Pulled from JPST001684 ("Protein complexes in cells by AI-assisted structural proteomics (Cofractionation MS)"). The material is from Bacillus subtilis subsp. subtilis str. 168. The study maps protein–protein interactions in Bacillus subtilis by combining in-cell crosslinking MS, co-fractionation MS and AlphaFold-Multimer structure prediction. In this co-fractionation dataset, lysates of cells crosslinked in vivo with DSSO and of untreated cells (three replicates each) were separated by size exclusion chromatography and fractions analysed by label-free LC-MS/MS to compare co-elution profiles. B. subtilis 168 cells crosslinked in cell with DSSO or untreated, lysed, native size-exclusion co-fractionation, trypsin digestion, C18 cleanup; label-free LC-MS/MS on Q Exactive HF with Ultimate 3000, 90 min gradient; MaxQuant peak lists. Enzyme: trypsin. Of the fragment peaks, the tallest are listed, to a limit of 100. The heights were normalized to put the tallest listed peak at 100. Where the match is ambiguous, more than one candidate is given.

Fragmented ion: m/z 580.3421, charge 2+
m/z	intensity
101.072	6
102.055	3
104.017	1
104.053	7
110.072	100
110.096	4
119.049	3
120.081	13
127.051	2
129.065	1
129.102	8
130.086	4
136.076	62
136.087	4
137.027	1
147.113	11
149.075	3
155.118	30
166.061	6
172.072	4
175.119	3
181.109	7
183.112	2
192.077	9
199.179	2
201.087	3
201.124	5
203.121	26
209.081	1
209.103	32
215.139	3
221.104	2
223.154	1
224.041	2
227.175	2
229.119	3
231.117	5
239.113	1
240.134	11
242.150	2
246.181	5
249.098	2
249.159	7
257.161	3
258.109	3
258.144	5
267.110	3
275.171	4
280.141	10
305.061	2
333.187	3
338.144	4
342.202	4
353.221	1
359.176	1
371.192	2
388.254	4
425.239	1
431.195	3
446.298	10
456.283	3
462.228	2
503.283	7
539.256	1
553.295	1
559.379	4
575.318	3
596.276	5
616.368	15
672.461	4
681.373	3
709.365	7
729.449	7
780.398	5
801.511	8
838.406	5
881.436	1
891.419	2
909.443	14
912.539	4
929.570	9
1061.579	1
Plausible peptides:
  VMQEILSIVK (prob. 0.99)
Modifications: none
Calculated monoisotopic mass: 1158.6682 Da
Precursor error: +1.2 ppm
Protein match: Transcription antiterminator LicT (licT, P39805)
Protein positions: 178-187
Protein's organism: Bacillus subtilis
Observed mass: 1158.670 Da
Residues the ladder does not order: V1-M2, S7-I8
Labelled peaks:
immonium Q: 101.072
immonium E: 102.055
immonium M: 104.053
y1-H2O: 129.102
y1-NH3: 130.086
y1: 147.113
a2: 203.121
b2: 231.117
y2: 246.181
b3: 359.176
y4: 446.298
y8-H2O 2+: 456.283
y5: 559.379
y6: 672.461
y7: 801.511
y8-NH3: 912.539
y8: 929.570